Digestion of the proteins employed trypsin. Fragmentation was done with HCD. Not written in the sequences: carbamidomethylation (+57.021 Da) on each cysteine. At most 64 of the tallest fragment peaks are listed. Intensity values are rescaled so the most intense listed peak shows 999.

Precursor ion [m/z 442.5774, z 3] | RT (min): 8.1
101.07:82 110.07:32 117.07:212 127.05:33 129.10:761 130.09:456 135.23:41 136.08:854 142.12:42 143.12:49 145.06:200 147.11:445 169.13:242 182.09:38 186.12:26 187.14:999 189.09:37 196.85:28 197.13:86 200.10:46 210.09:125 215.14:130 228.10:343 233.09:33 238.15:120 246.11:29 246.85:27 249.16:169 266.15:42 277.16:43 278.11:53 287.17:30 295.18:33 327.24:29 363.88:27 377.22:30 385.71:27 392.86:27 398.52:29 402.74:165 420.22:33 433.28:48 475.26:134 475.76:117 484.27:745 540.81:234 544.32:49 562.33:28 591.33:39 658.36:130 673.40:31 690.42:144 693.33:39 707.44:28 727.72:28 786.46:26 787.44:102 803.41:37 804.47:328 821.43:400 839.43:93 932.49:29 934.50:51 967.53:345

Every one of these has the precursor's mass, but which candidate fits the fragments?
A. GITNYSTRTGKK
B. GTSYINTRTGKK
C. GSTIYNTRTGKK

(C)

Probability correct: 99%
Assignments: 147.11 is y1 +K; 433.28 is y4 +TGK; 690.42 is y6 +TR; 804.47 is y7 +N; 402.74 is y7++; 967.53 is y8 +Y; 484.27 is y8++; 540.81 is y9++ +I; 591.33 is y10++ +T; 145.06 is b2 +GS; 246.11 is b3 +T; 129.10 is y1-H2O; 130.09 is y1-NH3; 673.40 is y6-NH3; 786.46 is y7-H2O; 787.44 is y7-NH3; 475.26 is y8-H2O++; 475.76 is y8-NH3++; 127.05 is b2-H2O; 228.10 is b3-H2O; 117.07 is a2; 186.12 is internal-GK; 187.14 is internal-TI-CO; 189.09 is internal-ST; 197.13 is internal-TI-H2O; 215.14 is internal-TI; 249.16 is internal-IY-CO; 277.16 is internal-IY; 278.11 is internal-YN; 287.17 is internal-TGK; 136.08 is imm. Y